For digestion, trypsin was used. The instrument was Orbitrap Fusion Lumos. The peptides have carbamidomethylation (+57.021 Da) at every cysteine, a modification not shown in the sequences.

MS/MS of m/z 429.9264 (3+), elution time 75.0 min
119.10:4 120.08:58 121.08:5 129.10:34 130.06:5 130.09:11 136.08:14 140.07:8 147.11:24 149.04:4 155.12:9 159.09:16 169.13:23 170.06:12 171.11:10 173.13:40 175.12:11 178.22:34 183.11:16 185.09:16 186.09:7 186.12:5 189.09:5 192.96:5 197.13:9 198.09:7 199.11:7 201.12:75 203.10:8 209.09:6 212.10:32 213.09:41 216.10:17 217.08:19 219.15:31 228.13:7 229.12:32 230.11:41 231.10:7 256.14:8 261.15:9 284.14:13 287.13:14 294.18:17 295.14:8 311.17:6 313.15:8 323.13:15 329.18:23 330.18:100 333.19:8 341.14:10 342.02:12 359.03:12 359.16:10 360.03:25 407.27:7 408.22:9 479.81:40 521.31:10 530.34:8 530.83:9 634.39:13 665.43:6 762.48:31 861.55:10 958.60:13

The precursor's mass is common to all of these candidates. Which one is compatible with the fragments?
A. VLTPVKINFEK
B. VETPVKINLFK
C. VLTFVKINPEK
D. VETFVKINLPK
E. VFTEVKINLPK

(B)
Matched b and y fragment ions: 1 for A, 12 for B, 1 for C, 5 for D and 2 for E.

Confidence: confident
Fragment annotation: 120.08 (imm(F)) | 129.10 (y(1)-18) | 130.09 (y(1)-17) | 147.11 (y(1)) | 201.12 (a(2)) | 229.12 (b(2)) | 261.15 (y(4)^2) | 294.18 (y(2)) | 407.27 (y(3)) | 479.81 (y(8)^2) | 521.31 (y(4)) | 530.34 (y(9)^2) | 634.39 (y(5)) | 665.43 (internal PVKINL) | 762.48 (y(6)) | 861.55 (y(7)) | 958.60 (y(8))